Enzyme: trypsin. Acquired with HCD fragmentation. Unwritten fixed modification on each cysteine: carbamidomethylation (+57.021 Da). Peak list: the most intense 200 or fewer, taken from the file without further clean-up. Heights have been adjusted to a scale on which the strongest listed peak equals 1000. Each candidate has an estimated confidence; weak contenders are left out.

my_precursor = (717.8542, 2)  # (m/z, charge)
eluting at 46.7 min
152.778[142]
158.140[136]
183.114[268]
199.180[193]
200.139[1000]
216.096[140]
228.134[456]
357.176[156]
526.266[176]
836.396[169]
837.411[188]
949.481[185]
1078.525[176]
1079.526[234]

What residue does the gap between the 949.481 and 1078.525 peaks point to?
Gap of 129.044 observed, consistent with residue mass 129.043 for glutamate (E).

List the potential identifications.
NLEELFYMFTK
Probability: 99%

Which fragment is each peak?
200.139 is a2+, 228.134 is b2+, 357.176 is b3+, 526.266 is y4+, 836.396 is y6+, 949.481 is y7+, 1078.525 is y8+, 1079.526 is y8+ M+1

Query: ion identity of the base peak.
m/z 200.139 is assigned as a2+, that is, the first 2 residues (NL), charge 1+, minus CO.

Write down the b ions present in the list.
b2 and b3.